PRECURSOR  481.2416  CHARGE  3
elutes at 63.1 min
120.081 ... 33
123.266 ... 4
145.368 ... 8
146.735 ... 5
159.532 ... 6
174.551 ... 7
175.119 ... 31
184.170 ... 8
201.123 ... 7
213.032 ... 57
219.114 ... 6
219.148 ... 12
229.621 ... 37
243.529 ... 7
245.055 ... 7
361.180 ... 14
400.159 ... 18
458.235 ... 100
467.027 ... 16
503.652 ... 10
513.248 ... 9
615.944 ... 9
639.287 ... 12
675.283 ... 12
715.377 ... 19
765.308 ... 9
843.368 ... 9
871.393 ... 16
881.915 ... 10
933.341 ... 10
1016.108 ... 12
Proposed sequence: DFHLSGVDLPADR (99%)
PTMs: none; Formula: C63H96N18O21; Precursor mass error: +2.2 ppm; Matched intensity: 53%; Bond coverage: 6 of 12; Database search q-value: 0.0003; Source protein: oligopeptidase A (THSYN_11230, A0A2K8U7T9); Protein positions: 133-145; Protein's organism: Candidatus Thiodictyon; Observed mass: 1440.703 Da; Residues whose order the peaks leave open: D1-H3, S5-D8, A11-D12
Ion assignments: y1 (175.119) | y3 (361.180) | y4 (458.235) | y4++ (229.621) | b3 (400.159) | b4 (513.248) | b8 (871.393) | b6-H2O (639.287) | int(LS) (201.123) | F immonium (120.081)

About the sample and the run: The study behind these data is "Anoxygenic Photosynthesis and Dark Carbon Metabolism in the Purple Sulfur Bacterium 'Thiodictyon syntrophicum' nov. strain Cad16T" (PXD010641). Taxonomy: Candidatus Thiodictyon syntrophicum str. Cad16. Conditions of this sample: strain: Cad16T; genome: GCA_002813775.1; material: cells from in situ dialysis bag culture; medium: autotrophic Pfennig's medium II; setting: Lake Cadagno chemocline, in situ. Digest: trypsin. Fragmentation by HCD; spectra measured on Q Exactive.